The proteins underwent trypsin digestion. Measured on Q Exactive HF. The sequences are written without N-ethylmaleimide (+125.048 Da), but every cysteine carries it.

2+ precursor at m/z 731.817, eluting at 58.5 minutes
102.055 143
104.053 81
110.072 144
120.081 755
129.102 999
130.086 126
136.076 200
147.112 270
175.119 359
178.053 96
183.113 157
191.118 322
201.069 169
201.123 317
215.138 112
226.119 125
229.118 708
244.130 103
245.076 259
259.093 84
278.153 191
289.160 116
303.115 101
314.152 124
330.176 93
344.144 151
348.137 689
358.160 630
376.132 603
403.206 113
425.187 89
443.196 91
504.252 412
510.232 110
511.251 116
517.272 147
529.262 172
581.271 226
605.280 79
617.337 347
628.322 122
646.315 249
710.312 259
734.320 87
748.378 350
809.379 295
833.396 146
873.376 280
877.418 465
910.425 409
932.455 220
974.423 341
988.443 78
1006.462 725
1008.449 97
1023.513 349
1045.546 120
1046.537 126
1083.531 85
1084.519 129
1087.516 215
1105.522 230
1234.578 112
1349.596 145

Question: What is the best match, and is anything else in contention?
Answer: FCLTYEASM[+15.9949]TR
Chance of being right: 0.90

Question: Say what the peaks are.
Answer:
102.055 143 immonium E
104.053 81 immonium M
110.072 144 unknown
120.081 755 immonium F
129.102 999 unknown
130.086 126 unknown
136.076 200 immonium Y
147.112 270 unknown
175.119 359 y1
178.053 96 unknown
183.113 157 unknown
191.118 322 unknown
201.069 169 unknown
201.123 317 unknown
215.138 112 unknown
226.119 125 unknown
229.118 708 unknown
244.130 103 unknown
245.076 259 unknown
259.093 84 unknown
278.153 191 unknown
289.160 116 unknown
303.115 101 unknown
314.152 124 unknown
330.176 93 unknown
344.144 151 unknown
348.137 689 a2
358.160 630 unknown
376.132 603 b2
403.206 113 unknown
425.187 89 internal CLT-H2O
443.196 91 internal CLT
504.252 412 unknown
510.232 110 y4
511.251 116 unknown
517.272 147 y5-CH4SO
529.262 172 unknown
581.271 226 y5
605.280 79 unknown
617.337 347 unknown
628.322 122 unknown
646.315 249 y6-CH4SO
710.312 259 y6
734.320 87 unknown
748.378 350 unknown
809.379 295 y7-CH4SO
833.396 146 unknown
873.376 280 y7
877.418 465 unknown
910.425 409 y8-CH4SO
932.455 220 unknown
974.423 341 y8
988.443 78 unknown
1006.462 725 unknown
1008.449 97 unknown
1023.513 349 y9-CH4SO
1045.546 120 unknown
1046.537 126 unknown
1083.531 85 unknown
1084.519 129 unknown
1087.516 215 y9
1105.522 230 unknown
1234.578 112 unknown
1349.596 145 unknown
Apparently also in the isolation window: IDEVEEMLTNNR (2+), giving b2 = 229.118; y2 = 289.160; b3 = 358.160; y3 = 403.206; y4 = 504.252; y5 = 617.337; y6 = 748.378; y7 = 877.418; y8 = 1006.462; y9 = 1105.522; y10 = 1234.578; y11 = 1349.596